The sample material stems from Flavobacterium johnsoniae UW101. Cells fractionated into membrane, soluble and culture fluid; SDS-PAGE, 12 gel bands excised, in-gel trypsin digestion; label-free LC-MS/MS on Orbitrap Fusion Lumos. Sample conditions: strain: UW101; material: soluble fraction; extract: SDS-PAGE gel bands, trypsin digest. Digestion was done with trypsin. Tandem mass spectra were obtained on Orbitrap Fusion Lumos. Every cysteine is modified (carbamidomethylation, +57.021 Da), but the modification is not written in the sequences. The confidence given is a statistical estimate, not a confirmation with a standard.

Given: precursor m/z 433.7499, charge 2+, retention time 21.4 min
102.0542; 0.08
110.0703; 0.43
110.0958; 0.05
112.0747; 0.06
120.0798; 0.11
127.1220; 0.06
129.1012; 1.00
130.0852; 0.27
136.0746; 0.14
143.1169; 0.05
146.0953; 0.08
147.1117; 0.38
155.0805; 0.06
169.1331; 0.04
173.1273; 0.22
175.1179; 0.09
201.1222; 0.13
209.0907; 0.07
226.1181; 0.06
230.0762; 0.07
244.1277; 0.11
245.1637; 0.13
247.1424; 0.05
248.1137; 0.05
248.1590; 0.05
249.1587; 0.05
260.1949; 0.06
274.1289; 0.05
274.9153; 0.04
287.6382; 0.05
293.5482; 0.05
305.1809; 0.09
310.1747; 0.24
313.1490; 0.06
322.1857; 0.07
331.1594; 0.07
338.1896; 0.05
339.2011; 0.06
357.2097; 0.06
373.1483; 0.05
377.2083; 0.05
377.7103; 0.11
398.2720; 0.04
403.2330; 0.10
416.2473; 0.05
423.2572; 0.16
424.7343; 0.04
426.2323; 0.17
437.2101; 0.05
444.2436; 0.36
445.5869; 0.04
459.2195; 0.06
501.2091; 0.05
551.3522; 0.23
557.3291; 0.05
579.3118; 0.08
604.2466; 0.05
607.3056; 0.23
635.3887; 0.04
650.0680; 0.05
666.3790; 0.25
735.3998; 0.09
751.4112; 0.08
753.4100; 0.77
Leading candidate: LSDKLYK 0.99
Mods: none
Elemental formula: C40H67N9O12
Monoisotopic mass: 865.4909 Da
Mass error: -6.5 ppm
Bond coverage: 6 of 6
Protein's organism: Flavobacterium johnsoniae
Neutral mass: 865.485 Da
Order not fixed by the main ion series: none
Matched peaks: 129.10 -> y1-H2O; 130.09 -> y1-NH3; 136.07 -> imm(Y); 147.11 -> y1; 173.13 -> a2; 201.12 -> b2; 244.13 -> DK internal; 310.17 -> y2; 313.15 -> SDK-H2O internal; 331.16 -> SDK internal; 357.21 -> DKL internal; 377.21 -> y6++; 416.25 -> a4; 423.26 -> y3; 426.23 -> b4-H2O; 444.24 -> b4; 551.35 -> y4; 557.33 -> b5; 666.38 -> y5; 735.40 -> y6-H2O; 753.41 -> y6